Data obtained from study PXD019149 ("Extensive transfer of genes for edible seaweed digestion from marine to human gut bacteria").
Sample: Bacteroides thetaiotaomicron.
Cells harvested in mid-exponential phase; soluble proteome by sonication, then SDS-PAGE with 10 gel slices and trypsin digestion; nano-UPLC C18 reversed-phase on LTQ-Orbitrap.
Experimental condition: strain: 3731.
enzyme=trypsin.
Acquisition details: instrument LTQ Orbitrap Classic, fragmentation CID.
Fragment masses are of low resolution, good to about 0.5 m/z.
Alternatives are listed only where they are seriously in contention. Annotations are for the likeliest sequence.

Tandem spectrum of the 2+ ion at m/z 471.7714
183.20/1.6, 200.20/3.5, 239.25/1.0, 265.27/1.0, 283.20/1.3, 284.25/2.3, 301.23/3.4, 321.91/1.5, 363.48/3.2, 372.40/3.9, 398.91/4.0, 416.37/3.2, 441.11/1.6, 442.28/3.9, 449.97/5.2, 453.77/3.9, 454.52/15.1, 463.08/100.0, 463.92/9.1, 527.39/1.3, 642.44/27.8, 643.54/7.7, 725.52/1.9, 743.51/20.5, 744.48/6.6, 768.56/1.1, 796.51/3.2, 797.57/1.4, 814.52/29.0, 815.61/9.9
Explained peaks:
416.37	y3 +QLR
642.44	y5 +PE
743.51	y6 +T
372.40	y6²⁺
814.52	y7 +A
200.20	b2 +KA
301.23	b3 +T
768.56	b7
796.51	y7-H2O
398.91	y7-H2O²⁺
183.20	b2-NH3
283.20	b3-H2O
284.25	b3-NH3
463.08	parent-H2O²⁺
643.54	y5 M+1
744.48	y6 M+1
815.61	y7 M+1
Best hit: KATPEQLR
Probability: 99%
PTMs: none
Formula: C40H71N13O13
Precursor error: -1.3 ppm
Matched intensity: 82%
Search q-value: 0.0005
Measured neutral mass: 941.528 Da
Order taken from the database: P4-E5, Q6-L7